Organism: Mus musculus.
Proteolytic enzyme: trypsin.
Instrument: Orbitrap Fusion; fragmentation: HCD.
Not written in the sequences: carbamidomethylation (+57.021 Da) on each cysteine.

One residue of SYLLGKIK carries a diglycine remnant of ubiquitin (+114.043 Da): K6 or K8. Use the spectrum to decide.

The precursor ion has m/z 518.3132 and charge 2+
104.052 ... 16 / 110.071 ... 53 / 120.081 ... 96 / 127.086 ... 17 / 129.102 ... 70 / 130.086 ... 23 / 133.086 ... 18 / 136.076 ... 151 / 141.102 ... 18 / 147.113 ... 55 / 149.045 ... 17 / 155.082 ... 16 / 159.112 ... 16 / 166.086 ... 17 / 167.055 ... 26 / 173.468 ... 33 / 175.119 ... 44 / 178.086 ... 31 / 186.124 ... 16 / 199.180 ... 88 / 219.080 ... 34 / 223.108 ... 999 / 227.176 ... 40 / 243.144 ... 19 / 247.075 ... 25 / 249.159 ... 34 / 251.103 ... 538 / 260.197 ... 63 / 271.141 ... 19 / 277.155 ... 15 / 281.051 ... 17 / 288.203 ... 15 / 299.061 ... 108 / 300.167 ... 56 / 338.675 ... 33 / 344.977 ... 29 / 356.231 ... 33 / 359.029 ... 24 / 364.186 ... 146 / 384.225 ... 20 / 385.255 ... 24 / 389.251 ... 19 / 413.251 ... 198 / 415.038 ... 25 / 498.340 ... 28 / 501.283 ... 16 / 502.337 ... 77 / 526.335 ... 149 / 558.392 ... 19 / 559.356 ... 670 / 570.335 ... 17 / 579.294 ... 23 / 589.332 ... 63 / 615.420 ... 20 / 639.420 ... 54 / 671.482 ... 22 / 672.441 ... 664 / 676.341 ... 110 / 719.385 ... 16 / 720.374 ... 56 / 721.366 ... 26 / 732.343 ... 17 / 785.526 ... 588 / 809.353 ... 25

K6 is the site: SYLLGK[+114.0429]IK. Judged by y1 at 147.113 and y2 at 260.197, the fit is to K6 and not to K8.

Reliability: 99%
Marked peaks: 129.10 [y1-H2O] | 130.09 [y1-NH3] | 136.08 [immonium Y] | 147.11 [y1] | 199.18 [internal-LL-CO] | 223.11 [a2] | 227.18 [internal-LL] | 249.16 [internal-YL-CO] | 251.10 [b2] | 260.20 [y2] | 277.16 [internal-YL] | 300.17 [internal-GK[+114.0429]] | 356.23 [internal-K[+114.0429]I] | 364.19 [b3] | 413.25 [internal-LGK[+114.0429]] | 502.34 [y3] | 526.34 [internal-LLGK[+114.0429]] | 559.36 [y4] | 672.44 [y5] | 785.53 [y6]